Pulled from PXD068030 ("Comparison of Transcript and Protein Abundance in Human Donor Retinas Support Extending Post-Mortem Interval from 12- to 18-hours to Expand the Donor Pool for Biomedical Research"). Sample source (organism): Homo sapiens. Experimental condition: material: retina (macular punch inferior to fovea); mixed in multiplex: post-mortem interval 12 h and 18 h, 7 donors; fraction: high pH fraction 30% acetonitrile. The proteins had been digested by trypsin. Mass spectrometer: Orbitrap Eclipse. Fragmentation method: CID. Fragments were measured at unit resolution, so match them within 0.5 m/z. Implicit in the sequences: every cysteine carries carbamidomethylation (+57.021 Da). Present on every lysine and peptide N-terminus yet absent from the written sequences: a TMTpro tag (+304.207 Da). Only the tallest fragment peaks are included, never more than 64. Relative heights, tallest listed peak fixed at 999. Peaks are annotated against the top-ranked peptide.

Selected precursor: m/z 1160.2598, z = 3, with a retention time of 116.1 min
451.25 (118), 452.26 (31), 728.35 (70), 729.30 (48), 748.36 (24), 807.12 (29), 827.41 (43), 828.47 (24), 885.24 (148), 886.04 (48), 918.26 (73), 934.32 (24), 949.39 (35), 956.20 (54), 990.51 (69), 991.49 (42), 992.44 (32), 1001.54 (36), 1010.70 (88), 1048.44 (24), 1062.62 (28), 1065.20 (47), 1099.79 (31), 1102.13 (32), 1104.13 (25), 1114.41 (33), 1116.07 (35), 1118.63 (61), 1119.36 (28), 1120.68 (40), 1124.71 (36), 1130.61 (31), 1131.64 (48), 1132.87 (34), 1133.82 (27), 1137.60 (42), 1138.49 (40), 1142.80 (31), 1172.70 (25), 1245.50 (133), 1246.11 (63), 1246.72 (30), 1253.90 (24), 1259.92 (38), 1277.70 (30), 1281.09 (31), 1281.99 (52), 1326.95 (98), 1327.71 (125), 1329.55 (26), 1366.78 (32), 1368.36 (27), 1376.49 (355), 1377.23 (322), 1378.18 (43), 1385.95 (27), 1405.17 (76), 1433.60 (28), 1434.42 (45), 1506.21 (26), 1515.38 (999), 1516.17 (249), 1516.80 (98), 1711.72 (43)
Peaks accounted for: y4 at 451.25, y7 +GGY at 728.35, y10 +FYV at 1137.60, y19(2+) at 1104.13, y22(2+) +EGL at 1253.90, b5 at 748.36, b12 at 1385.95, b15(2+) +NLR at 885.24, b21(2+) at 1245.50, b22(2+) +Y at 1326.95, b23(2+) +V at 1376.49, y4 13C at 452.26
Putative IDs: {"GDTVAPGAEGLLNLRPDDFVFYVGGYPSTF": 0.99}
Molecular formula: C155[13C]7H237N35[15N]2O48
Mass error: +4.6 ppm
Bonds covered: 10 of 29
Protein match: Laminin subunit alpha-5 (LAMA5, O15230)
Residues: 2856-2885
Measured neutral mass: 3477.758 Da
Cleavage: one end was not made by the enzyme
Order taken from the database: G1-A5, P6-A8, E9-L11, N13-R15, P16-V20, G24-Y26, P27-F30